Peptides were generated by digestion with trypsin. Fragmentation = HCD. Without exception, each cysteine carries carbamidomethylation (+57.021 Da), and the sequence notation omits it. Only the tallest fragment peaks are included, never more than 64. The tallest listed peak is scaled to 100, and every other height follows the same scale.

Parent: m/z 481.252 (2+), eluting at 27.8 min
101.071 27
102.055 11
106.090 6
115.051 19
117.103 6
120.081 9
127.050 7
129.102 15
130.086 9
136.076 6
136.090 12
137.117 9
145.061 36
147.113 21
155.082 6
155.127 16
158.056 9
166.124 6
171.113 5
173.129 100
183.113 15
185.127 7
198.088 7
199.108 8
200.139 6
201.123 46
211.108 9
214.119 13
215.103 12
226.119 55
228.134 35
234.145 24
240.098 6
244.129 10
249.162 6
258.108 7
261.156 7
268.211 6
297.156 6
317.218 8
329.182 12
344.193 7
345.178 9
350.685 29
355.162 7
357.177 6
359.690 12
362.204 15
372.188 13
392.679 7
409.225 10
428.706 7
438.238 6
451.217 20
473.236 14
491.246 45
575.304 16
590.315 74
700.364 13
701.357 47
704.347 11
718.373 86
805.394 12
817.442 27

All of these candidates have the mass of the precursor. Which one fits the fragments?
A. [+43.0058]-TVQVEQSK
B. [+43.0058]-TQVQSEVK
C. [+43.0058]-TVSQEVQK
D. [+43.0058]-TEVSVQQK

The answer is A, [+43.0058]-TVQVEQSK.

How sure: confident
Fragment assignments:
y1	147.113
y2	234.145
y3	362.204
y4	491.246
y5	590.315
y6	718.373
y6^2	359.690
y7	817.442
y7^2	409.225
b1	145.061
b2	244.129
b3	372.188
y1-H2O	129.102
y1-NH3	130.086
y3-NH3	345.178
y4-H2O	473.236
y6-H2O	700.364
y6-H2O^2	350.685
b2-H2O	226.119
b3-NH3	355.162
a3	344.193
internal-VQ-CO	200.139
internal-VQ	228.134
internal-EQ-H2O	240.098
internal-EQ	258.108
internal-QVE	357.177
imm(Q)	101.071
imm(E)	102.055